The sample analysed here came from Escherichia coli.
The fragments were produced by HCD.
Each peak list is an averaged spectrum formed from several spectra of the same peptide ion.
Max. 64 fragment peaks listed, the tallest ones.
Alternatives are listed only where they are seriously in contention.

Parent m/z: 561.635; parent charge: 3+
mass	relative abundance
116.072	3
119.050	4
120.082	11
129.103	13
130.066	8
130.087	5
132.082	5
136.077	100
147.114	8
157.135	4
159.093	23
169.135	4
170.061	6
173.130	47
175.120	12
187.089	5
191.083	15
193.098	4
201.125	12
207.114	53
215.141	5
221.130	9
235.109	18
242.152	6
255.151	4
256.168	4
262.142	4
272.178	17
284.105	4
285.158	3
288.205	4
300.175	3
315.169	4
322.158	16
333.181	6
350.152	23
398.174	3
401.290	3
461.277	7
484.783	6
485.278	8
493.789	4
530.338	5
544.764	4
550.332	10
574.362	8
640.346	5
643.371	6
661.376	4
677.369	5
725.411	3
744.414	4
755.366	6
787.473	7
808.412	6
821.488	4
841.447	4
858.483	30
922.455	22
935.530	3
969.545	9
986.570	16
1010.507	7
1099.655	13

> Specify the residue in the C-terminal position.
Lysine (K)

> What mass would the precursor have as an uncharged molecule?
The neutral mass is 1681.883 Da, from (m/z − 1.00728) × 3.

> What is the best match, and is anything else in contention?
{"AYYWIQANVLKADK": "very high, 99%"}

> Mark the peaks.
mz,ion
129.103,y1-H2O
130.087,y1-NH3
136.077,immonium Y
147.114,y1
159.093,immonium W
207.114,a2
235.109,b2
242.152,int(IQ)
262.142,y2
272.178,int(WI-CO)
285.158,int(ANV)
300.175,int(WI)
315.169,y3-H2O
322.158,int(YW-CO)
333.181,y3
350.152,int(YW)
398.174,b3
461.277,y4
484.783,y9-H2O 2+
485.278,y9-NH3 2+
493.789,y9 2+
550.332,y10 2+
574.362,y5
643.371,y11 2+
787.473,y7
969.545,y9-NH3
986.570,y9
1099.655,y10

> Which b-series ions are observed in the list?
b2 and b3.

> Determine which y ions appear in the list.
y1, y2, y3, y4, y5, y7, y9, y10 and y11.

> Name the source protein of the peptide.
TraT complement resistance protein (traT, P13979), residues 91 to 104.

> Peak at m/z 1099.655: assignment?
The identity of the m/z 1099.655 peak is y10: the last 10 residues (IQANVLKADK), charge 1+.